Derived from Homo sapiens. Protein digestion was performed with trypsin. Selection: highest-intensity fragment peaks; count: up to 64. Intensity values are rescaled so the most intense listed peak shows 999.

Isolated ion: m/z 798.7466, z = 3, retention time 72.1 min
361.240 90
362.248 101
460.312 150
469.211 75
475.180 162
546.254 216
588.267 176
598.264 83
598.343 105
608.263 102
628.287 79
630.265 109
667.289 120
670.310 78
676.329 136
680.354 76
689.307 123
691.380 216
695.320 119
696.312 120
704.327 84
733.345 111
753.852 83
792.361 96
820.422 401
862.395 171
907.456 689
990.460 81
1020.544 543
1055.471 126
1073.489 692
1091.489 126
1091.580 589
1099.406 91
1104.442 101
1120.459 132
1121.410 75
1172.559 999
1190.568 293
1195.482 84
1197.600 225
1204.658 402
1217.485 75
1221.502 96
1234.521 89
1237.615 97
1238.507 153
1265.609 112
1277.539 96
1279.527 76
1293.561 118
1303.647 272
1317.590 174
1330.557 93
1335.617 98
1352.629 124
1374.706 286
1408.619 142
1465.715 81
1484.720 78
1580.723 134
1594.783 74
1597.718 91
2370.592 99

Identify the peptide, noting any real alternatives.
1. QTFDLADAQTVLALSEC[Carbamidomethyl]AVTLK [very high]

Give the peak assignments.
361.240 → y3
460.312 → y4
475.180 → b4-NH3
588.267 → b5-NH3
676.329 → b6
691.380 → y6
820.422 → y7
862.395 → b8
907.456 → y8
990.460 → b9
1020.544 → y9
1073.489 → b10-H2O
1091.489 → b10
1091.580 → y10
1172.559 → b11-H2O
1190.568 → b11
1204.658 → y11
1303.647 → b12

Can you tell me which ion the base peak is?
The ion observed at m/z 1172.559 is b11-H2O. It represents the first 11 residues (QTFDLADAQTV), charge 1+ after loss of water.

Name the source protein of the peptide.
Exportin-T (XPOT, O43592), residues 884 to 905.

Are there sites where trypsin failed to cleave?
Missed cleavages: none.

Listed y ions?
y3, y4, y6, y7, y8, y9, y10 and y11.